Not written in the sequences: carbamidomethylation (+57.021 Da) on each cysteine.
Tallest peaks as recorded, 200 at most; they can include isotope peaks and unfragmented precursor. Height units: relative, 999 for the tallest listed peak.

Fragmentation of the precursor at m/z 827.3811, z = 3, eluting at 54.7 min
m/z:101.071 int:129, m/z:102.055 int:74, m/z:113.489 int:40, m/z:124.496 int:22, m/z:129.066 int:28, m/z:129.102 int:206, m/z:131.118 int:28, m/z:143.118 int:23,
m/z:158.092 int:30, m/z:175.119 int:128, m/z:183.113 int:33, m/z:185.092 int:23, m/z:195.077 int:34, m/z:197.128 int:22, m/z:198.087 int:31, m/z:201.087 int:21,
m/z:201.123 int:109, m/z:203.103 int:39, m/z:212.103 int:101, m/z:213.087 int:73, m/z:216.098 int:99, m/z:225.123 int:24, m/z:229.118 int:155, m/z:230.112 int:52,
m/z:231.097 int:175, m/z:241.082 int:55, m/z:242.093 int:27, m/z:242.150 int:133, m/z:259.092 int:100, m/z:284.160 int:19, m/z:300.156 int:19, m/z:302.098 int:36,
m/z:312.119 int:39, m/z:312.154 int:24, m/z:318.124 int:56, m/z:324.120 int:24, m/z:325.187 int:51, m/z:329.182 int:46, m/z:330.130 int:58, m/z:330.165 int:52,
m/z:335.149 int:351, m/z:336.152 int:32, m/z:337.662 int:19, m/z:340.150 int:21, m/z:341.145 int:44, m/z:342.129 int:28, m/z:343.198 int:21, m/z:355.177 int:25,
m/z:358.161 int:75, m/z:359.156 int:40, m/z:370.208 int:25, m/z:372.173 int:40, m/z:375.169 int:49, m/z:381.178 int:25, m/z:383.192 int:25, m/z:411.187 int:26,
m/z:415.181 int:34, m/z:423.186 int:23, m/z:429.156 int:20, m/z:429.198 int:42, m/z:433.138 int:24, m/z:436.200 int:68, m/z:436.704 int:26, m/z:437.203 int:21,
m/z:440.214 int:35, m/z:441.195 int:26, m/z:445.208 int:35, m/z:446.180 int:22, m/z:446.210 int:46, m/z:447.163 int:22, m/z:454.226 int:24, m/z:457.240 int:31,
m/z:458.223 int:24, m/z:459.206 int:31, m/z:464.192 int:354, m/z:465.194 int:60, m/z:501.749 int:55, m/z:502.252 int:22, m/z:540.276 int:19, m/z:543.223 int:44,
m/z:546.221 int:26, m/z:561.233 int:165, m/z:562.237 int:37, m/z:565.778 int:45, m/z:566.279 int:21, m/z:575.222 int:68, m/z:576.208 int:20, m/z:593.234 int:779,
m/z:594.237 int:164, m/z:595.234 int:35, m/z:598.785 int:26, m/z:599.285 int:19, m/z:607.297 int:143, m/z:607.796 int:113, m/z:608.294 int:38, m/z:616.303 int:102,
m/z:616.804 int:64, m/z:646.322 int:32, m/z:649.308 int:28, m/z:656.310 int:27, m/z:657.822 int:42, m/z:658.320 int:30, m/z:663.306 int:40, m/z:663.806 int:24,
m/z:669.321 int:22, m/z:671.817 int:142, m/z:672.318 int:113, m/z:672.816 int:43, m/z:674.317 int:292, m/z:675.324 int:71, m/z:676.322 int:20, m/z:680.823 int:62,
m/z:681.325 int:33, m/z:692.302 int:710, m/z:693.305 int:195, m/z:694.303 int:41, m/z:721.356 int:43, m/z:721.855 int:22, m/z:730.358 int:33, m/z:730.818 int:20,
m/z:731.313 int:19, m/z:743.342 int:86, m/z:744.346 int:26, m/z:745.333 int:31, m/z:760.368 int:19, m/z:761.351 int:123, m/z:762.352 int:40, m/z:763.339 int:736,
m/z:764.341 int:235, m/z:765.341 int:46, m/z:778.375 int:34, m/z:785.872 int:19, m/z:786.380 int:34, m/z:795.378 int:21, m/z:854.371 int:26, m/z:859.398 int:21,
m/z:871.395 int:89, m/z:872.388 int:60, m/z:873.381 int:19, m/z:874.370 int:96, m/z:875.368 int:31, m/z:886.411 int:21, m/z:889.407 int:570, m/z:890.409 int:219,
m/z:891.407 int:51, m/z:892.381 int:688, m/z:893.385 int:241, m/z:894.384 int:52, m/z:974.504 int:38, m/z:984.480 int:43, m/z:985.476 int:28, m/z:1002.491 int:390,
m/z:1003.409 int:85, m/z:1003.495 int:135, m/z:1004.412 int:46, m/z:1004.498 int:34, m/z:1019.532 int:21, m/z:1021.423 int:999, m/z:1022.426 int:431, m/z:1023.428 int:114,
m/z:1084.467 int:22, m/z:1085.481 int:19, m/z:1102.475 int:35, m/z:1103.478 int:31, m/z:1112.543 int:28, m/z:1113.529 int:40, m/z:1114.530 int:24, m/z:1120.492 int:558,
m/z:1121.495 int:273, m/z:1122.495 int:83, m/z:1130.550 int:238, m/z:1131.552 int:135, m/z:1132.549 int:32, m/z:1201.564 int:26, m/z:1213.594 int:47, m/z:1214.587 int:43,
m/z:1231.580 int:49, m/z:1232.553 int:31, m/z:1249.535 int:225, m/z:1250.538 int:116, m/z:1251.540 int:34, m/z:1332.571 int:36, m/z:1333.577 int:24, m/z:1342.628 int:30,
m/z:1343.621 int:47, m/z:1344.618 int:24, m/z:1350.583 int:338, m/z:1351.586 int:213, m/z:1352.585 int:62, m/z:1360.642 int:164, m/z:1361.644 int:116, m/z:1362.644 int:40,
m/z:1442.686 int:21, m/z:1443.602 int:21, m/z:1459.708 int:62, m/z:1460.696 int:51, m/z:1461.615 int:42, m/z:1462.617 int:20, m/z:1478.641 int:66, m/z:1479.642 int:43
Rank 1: KMDADLSQLQTEVEEAVQ[+0.9840]ECR
ID confidence: firm
Modifications: deamidation on Q18 | Elemental formula: C100H166N28O41S2 | Theoretical neutral mass: 2479.1207 Da | Error: +0.3 ppm | Matched intensity: 91% | Backbone bonds with an ion: 18 of 20 | Species: Homo sapiens | Order not shown by the fragments: K1-D3
Fragment ions: 175.119 y(1); 335.149 y(2); 464.192 y(3); 593.234 y(4); 692.302 y(5); 763.339 y(6); 892.381 y(7); 1021.423 y(8); 1120.492 y(9); 1249.535 y(10); 1350.583 y(11); 1478.641 y(12); 375.169 b(3); 446.210 b(4); 561.233 b(5); 674.317 b(6); 337.662 b(6)++; 761.351 b(7); 381.178 b(7)++; 889.407 b(8); 445.208 b(8)++; 1002.491 b(9); 501.749 b(9)++; 1130.550 b(10); 565.778 b(10)++; 616.303 b(11)++; 1360.642 b(12); 680.823 b(12)++; 1459.708 b(13); 730.358 b(13)++; 859.398 b(15)++; 158.092 y(1)-NH3; 318.124 y(2)-NH3; 446.180 y(3)-H2O; 447.163 y(3)-NH3; 575.222 y(4)-H2O; 576.208 y(4)-NH3; 745.333 y(6)-H2O; 874.370 y(7)-H2O; 1003.409 y(8)-H2O; 1102.475 y(9)-H2O; 1332.571 y(11)-H2O; 1461.615 y(12)-NH3; 730.818 y(12)-H2O++; 543.223 b(5)-H2O; 656.310 b(6)-H2O; 743.342 b(7)-H2O; 372.173 b(7)-H2O++; 871.395 b(8)-H2O; 436.200 b(8)-H2O++; 984.480 b(9)-H2O; 1112.543 b(10)-H2O; 1113.529 b(10)-NH3; 1213.594 b(11)-H2O; 607.297 b(11)-H2O++; 1342.628 b(12)-H2O; 1343.621 b(12)-NH3; 671.817 b(12)-H2O++; 1442.686 b(13)-NH3; 721.356 b(13)-H2O++; 785.872 b(14)-H2O++; 886.411 b(16)-NH3++; 646.322 a(6); 183.113 internal-LS-H2O; 198.087 internal-SQ-H2O; 201.087 internal-EA; 201.123 internal-LS; 203.103 internal-TE-CO; 212.103 internal-QT-H2O; 213.087 internal-TE-H2O; 216.098 internal-SQ; 229.118 internal-DL; 230.112 internal-QT; 231.097 internal-TE; 241.082 internal-EE-H2O; 242.150 internal-QL; 259.092 internal-EE; 300.156 internal-ADL; 302.098 internal-DAD; 312.119 internal-EEA-H2O; 312.154 internal-TEV-H2O; 325.187 internal-LQT-H2O; 329.182 internal-LSQ; 330.130 internal-EEA; 330.165 internal-TEV; 340.150 internal-EVE-H2O; 341.145 internal-QTE-H2O; 343.198 internal-LQT; 358.161 internal-EVE; 359.156 internal-QTE; 370.208 internal-QLQ; 415.181 internal-DADL; 429.198 internal-VEEA; 433.138 internal-MDAD; 457.240 internal-SQLQ; 458.223 internal-QTEV; 459.206 internal-TEVE; 101.071 imm Q; 102.055 imm E; 336.152 y(2) isotope; 436.704 b(8)-H2O++ isotope; 437.203 b(8)-H2O++ 2nd isotope; 465.194 y(3) isotope; 502.252 b(9)++ isotope; 562.237 b(5) isotope; 566.279 b(10)++ isotope; 594.237 y(4) isotope; 607.796 b(11)-H2O++ isotope; 608.294 b(11)-H2O++ 2nd isotope; 616.804 b(11)++ isotope; 672.318 b(12)-H2O++ isotope; 672.816 b(12)-H2O++ 2nd isotope; 675.324 b(6) isotope; 676.322 b(6) 2nd isotope; 681.325 b(12)++ isotope; 693.305 y(5) isotope; 694.303 y(5) 2nd isotope; 721.855 b(13)-H2O++ isotope; 731.313 y(12)-H2O++ isotope; 744.346 b(7)-H2O isotope; 762.352 b(7) isotope; 764.341 y(6) isotope; 765.341 y(6) 2nd isotope; 786.380 b(14)-H2O++ isotope; 875.368 y(7)-H2O isotope; 890.409 b(8) isotope; 891.407 b(8) 2nd isotope; 893.385 y(7) isotope; 894.384 y(7) 2nd isotope; 985.476 b(9)-H2O isotope; 1003.495 b(9) isotope; 1004.412 y(8)-H2O isotope; 1004.498 b(9) 2nd isotope; 1022.426 y(8) isotope; 1023.428 y(8) 2nd isotope; 1103.478 y(9)-H2O isotope; 1114.530 b(10)-NH3 isotope; 1121.495 y(9) isotope; 1122.495 y(9) 2nd isotope; 1131.552 b(10) isotope; 1132.549 b(10) 2nd isotope; 1214.587 b(11)-H2O isotope; 1250.538 y(10) isotope; 1251.540 y(10) 2nd isotope; 1333.577 y(11)-H2O isotope; 1344.618 b(12)-NH3 isotope; 1351.586 y(11) isotope; 1352.585 y(11) 2nd isotope; 1361.644 b(12) isotope; 1362.644 b(12) 2nd isotope; 1462.617 y(12)-NH3 isotope; 1479.642 y(12) isotope

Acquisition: The sample was prepared from Homo sapiens. The sample: material: right atrium biopsy; clinical group: mitral valve regurgitation; fraction: 8. The protein sample was treated with trypsin for digestion. For these measurements the instrument was Q Exactive and fragmentation was done by HCD.